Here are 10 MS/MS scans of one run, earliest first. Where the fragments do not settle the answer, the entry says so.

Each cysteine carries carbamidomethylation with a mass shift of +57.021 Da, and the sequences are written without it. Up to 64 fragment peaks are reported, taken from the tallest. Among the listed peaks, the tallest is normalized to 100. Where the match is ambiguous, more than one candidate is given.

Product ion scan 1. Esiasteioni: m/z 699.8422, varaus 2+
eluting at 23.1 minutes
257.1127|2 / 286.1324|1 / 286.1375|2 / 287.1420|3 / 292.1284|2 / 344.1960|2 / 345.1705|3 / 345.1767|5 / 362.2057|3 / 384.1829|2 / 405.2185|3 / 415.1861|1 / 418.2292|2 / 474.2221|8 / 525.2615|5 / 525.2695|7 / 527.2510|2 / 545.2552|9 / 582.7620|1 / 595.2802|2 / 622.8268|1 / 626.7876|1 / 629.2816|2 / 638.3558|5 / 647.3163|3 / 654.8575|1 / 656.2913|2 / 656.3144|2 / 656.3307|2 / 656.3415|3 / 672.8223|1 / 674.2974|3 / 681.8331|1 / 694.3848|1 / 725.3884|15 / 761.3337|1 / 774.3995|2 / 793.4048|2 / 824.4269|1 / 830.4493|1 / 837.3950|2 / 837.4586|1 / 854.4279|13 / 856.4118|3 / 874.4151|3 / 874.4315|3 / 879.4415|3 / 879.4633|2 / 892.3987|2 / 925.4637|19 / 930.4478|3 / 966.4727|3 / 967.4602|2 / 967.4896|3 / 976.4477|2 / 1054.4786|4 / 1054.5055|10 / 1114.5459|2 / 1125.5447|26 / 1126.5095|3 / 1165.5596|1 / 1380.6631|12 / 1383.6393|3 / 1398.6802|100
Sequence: VDAFSSSSTVPSSK
Confidence: probable, 90%
Identified fragments:
286.1375 → b3
418.2292 → y4
774.3995 → y8-H2O
879.4415 → y9
966.4727 → y10
1398.6802 → precursor

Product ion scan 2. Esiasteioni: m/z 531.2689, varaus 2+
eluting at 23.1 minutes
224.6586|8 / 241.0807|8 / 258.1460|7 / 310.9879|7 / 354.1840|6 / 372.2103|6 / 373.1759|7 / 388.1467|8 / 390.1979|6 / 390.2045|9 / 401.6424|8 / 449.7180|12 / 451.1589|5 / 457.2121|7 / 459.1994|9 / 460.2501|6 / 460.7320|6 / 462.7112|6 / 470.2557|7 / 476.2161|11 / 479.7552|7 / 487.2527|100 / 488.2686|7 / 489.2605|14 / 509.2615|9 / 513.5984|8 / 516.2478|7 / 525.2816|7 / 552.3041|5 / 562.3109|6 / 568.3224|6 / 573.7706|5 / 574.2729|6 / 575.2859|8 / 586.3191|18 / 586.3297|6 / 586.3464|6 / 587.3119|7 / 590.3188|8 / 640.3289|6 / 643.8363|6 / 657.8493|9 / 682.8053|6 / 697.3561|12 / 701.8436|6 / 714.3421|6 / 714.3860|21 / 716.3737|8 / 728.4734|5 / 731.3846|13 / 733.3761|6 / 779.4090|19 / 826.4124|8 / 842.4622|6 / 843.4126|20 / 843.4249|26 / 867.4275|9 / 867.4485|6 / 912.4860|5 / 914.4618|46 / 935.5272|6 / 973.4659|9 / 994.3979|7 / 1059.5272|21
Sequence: FAEQVPQDK
Confidence: secure, 99%
Identified fragments:
373.1759 → y3-NH3
390.1979 → y3
476.2161 → b4
487.2527 → y4
575.2859 → b5
586.3191 → y5
697.3561 → y6-NH3
714.3860 → y6
843.4249 → y7
914.4618 → y8

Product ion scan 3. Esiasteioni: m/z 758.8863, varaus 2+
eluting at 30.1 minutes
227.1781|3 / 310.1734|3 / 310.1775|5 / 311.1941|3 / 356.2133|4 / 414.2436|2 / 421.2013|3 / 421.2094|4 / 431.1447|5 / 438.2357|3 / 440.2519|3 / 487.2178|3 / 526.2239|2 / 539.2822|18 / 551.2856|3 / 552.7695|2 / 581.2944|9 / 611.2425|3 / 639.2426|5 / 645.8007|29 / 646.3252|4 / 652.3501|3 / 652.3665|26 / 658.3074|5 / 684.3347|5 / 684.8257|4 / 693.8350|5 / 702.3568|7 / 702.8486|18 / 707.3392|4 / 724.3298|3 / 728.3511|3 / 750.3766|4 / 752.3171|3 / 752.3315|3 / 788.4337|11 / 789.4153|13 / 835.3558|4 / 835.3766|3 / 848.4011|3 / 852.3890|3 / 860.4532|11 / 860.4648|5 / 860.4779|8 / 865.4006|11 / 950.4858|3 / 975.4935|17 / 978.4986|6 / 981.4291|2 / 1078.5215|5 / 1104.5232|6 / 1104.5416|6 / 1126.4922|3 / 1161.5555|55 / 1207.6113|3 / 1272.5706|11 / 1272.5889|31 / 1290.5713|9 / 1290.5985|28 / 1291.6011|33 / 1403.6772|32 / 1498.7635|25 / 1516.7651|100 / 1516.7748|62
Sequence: LLEGEDAHLTQYK
Confidence: secure, 99%
Identified fragments:
227.1781 → b2
310.1775 → y2
356.2133 → b3
421.2094 → y3-NH3
431.1447 → int(EGED)
438.2357 → y3
539.2822 → y4
552.7695 → y9^2
645.8007 → y11^2
652.3665 → y5
693.8350 → y12-NH3^2
702.3568 → y12^2
728.3511 → b7
750.3766 → precursor-NH3^2
789.4153 → y6
860.4648 → y7
865.4006 → b8
975.4935 → y8
978.4986 → b9
1104.5232 → y9
1161.5555 → y10
1207.6113 → b11
1272.5889 → y11-H2O
1290.5985 → y11
1291.6011 → y11 isotope
1403.6772 → y12
1516.7651 → precursor

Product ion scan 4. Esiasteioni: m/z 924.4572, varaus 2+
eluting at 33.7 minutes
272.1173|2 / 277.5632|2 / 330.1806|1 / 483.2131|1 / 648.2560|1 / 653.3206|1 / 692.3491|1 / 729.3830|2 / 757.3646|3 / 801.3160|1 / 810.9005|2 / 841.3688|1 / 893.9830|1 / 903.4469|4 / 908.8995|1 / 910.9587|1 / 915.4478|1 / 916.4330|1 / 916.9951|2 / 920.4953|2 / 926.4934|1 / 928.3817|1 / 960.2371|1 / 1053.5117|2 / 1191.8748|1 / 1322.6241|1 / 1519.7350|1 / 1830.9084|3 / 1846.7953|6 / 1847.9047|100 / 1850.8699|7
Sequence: TQVFSGHGNPTTIGFER
Confidence: uncertain, 60%
Identified fragments:
757.3646 → b7
903.4469 → y8-NH3
915.4478 → precursor-H2O^2
920.4953 → y8
1322.6241 → b13-H2O
1519.7350 → y14
1847.9047 → precursor

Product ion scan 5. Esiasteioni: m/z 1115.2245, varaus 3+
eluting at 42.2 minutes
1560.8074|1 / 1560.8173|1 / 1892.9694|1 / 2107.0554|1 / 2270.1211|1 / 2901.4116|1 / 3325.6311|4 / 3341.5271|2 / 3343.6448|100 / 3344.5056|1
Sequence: LNNTGTTLMQYSQPSFPGTHTAPVTGATPTPR
Confidence: uncertain, 60%
Identified fragments:
1560.8173 → y16
2107.0554 → y21
2270.1211 → y22
2901.4116 → y28
3343.6448 → precursor

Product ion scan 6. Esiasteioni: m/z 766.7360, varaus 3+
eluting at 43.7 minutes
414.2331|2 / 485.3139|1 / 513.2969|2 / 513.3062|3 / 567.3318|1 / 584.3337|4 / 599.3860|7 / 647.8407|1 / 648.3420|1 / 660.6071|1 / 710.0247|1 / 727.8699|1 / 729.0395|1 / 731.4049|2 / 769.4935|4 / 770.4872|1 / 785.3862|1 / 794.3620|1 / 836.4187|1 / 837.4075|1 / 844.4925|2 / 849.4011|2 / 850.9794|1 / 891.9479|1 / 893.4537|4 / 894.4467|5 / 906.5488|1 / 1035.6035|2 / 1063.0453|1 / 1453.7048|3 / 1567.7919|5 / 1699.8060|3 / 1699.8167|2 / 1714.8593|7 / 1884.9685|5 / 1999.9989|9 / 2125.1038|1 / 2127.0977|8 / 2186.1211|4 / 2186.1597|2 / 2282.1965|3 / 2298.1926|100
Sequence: LGKDVAFICGSDEHGIPITIR
Confidence: secure, 99%
Identified fragments:
414.2331 → b4
485.3139 → y4-NH3
513.3062 → b5
584.3337 → b6
599.3860 → y5
647.8407 → y12^2
648.3420 → y12^2 isotope
727.8699 → y13^2
729.0395 → y20^3
731.4049 → b7
769.4935 → y7
844.4925 → b8
893.4537 → y16^2
906.5488 → y8
1035.6035 → y9
1567.7919 → y14
1699.8060 → b16
1714.8593 → y15
1884.9685 → y17
1999.9989 → y18
2298.1926 → precursor

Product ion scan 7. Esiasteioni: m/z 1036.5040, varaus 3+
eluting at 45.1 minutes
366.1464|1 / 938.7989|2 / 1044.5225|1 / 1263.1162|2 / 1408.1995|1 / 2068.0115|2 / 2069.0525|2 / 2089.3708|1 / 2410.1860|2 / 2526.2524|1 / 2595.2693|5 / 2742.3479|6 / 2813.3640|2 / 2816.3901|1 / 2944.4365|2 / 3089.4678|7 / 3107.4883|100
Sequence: YMAFANNNIYVTNDKYDGEKFVSIYK
Confidence: uncertain, 60%
Identified fragments:
366.1464 → b3
2069.0525 → y17
2410.1860 → y20
2595.2693 → y22
2742.3479 → y23
2813.3640 → y24
2944.4365 → y25
3107.4883 → precursor

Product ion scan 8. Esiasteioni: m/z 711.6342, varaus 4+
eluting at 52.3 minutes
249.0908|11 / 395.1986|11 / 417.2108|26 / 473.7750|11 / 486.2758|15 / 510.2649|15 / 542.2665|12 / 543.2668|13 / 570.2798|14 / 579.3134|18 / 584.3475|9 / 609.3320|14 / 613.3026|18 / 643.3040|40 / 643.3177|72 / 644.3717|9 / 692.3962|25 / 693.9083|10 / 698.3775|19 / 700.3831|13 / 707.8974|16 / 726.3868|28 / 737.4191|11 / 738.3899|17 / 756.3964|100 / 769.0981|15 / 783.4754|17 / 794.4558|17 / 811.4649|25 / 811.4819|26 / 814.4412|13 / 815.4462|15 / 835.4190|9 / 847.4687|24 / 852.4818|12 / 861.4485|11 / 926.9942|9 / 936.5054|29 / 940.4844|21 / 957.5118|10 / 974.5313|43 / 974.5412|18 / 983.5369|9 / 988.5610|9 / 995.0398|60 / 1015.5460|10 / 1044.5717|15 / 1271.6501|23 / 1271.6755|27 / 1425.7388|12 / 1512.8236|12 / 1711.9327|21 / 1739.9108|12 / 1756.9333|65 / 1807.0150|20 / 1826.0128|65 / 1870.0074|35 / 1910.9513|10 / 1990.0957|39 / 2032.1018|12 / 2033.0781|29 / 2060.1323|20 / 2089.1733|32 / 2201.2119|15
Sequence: IKNPSSALYLEDLKPGVYVITFTM[Oxidation]K
Confidence: secure, 98%
Identified fragments:
249.0908 → int(TM[Oxidation])
395.1986 → y3
417.2108 → int(PGVY)
542.2665 → y4
579.3134 → y5-CH4SO
609.3320 → b17^3
643.3177 → y5
692.3962 → y6-CH4SO
698.3775 → b7
700.3831 → y12^2
738.3899 → y6-H2O
756.3964 → y6
783.4754 → a8
794.4558 → b8-NH3
811.4649 → b8
814.4412 → y14^2
926.9942 → y16-NH3^2
957.5118 → b9-NH3
974.5313 → b9
995.0398 → b18^2
1044.5717 → b19^2
1271.6755 → y11
1512.8236 → y13
1739.9108 → y15-NH3
1756.9333 → y15
1826.0128 → b17
1870.0074 → y16
2033.0781 → y17
2201.2119 → b20

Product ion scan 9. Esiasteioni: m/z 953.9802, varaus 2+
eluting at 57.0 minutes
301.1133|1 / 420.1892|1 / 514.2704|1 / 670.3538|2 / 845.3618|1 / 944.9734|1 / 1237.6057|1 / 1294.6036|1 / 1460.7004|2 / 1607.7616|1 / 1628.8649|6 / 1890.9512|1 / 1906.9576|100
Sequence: YDNRPSLFMLGVGYKF
Confidence: probable, 90%
Identified fragments:
514.2704 → y4
670.3538 → y6
944.9734 → precursor-H2O^2
1237.6057 → b10
1294.6036 → b11
1628.8649 → y14
1906.9576 → precursor

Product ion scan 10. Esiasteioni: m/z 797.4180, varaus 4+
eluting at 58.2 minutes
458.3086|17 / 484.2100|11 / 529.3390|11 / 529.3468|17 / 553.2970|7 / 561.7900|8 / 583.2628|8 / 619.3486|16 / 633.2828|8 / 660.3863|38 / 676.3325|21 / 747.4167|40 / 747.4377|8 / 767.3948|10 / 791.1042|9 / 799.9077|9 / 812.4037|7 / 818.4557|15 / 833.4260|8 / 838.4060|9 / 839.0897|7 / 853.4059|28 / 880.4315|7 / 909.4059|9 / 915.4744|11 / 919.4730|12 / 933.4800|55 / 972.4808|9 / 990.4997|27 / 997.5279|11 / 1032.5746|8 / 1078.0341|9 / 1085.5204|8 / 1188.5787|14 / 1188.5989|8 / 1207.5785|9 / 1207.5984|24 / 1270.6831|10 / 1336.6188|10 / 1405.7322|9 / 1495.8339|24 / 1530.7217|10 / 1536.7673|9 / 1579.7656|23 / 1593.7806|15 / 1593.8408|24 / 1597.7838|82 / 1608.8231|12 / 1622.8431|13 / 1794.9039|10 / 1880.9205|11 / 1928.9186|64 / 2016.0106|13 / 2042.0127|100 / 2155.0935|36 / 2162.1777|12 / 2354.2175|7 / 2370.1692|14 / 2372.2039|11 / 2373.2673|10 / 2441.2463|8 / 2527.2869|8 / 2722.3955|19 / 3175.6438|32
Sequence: VAM[Oxidation]VNSDKGITNFHVPSDIIVDASMAALVR
Confidence: probable, 90%
Identified fragments:
458.3086 → y4
529.3468 → y5
660.3863 → y6
747.4167 → y7
818.4557 → y8
915.4744 → y9-H2O
933.4800 → y9
1078.0341 → b20^2
1530.7217 → b14
1928.9186 → b18
2042.0127 → b19
2155.0935 → b20
2527.2869 → b24

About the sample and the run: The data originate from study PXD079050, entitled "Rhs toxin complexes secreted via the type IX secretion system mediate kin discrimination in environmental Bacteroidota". Biological source: Chryseobacterium nematophagum. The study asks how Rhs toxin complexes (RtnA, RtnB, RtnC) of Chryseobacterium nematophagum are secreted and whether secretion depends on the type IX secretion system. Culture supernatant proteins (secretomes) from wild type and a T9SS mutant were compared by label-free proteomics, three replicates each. Overnight culture supernatants were filtered and proteins precipitated with TCA, then digested with trypsin by FASP. Peptides were run by nanoLC on a C18 Aurora column coupled to a timsTOF HT in DDA-PASEF mode. Sample conditions: material: culture supernatant (secreted proteins); genotype: wild type; time: overnight culture; extract: TCA precipitation. The enzyme used for digestion was trypsin. Instrument = timsTOF HT.